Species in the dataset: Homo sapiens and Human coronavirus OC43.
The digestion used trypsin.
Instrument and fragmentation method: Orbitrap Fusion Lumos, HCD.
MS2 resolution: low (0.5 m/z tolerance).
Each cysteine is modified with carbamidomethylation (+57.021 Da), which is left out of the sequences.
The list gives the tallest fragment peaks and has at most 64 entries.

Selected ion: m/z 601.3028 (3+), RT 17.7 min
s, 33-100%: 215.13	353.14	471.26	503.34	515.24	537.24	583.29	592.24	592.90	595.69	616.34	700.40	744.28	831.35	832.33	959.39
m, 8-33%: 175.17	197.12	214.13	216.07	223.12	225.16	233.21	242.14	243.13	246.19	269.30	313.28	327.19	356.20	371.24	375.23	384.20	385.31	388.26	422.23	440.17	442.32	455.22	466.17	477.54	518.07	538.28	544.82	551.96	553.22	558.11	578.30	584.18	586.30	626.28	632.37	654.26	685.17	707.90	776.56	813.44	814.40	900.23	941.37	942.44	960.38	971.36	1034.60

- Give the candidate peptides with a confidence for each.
  SYHDLSQASLYPHRK (99%)

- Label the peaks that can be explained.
  440.17 -> y3; 537.24 -> y4; 269.30 -> y4++; 700.40 -> y5; 813.44 -> y6; 707.90 -> y12++; 776.56 -> y13++; 388.26 -> b3; 503.34 -> b4; 616.34 -> b5; 831.35 -> b7; 551.96 -> b10++; 422.23 -> y3-H2O; 223.12 -> a2; 971.36 -> y8 or b9-H2O; 595.69 -> prec-H2O+++; 538.28 -> y4 13C; 832.33 -> b7 13C

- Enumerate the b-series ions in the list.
  b3, b4, b5, b7 and b10.

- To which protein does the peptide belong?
  Tyrosine-protein phosphatase non-receptor type 13 (PTPN13, Q12923, Homo sapiens), residues 969 to 983.

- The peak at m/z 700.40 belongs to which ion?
  m/z 700.40: y5, the last 5 residues (YPHRK), charge 1+.

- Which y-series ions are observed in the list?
  y3, y4, y5, y6, y12 and y13.